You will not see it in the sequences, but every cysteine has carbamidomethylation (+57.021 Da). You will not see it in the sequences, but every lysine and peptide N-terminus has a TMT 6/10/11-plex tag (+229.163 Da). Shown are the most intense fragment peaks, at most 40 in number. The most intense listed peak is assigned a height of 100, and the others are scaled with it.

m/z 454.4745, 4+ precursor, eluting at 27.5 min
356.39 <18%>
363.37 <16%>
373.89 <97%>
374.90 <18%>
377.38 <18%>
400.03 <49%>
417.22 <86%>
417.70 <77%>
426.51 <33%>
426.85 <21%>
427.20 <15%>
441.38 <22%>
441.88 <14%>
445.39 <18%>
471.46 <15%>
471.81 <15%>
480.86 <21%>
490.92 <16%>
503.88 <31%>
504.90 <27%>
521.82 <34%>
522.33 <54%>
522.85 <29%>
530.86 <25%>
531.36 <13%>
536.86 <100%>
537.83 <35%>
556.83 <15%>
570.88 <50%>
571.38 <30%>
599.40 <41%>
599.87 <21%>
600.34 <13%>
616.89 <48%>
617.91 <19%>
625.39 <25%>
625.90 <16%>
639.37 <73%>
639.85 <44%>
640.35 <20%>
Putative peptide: CNIHQVCHYAQR
Certainty: 98%
Competing matches: nothing close
Modified residues: only the fixed ones
Elemental formula: C73[13C]4H120N25[15N]O21S2
Stretches of unproven order: C1-N2, Q5-V6, A10-R12
Peak labels: 373.89 (y3) | 374.90 (y3 isotope) | 400.03 (y9 3+) | 417.70 (y6 2+) | 490.92 (b6 2+) | 503.88 (b2) | 530.86 (y8 2+) | 536.86 (y4) | 537.83 (y4 isotope) | 570.88 (b7 2+) | 599.40 (y9 2+) | 616.89 (b3) | 617.91 (b3 isotope) | 639.37 (b8 2+)

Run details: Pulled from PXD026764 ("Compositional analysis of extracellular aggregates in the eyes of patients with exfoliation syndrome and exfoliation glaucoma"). Species of origin: Homo sapiens. Recorded for this sample: material: lens capsule; fraction: 23% acetonitrile elution step. Digestion of the proteins employed trypsin. Fragmentation: CID; instrument: Orbitrap Fusion. Fragment tolerance: 0.5 m/z.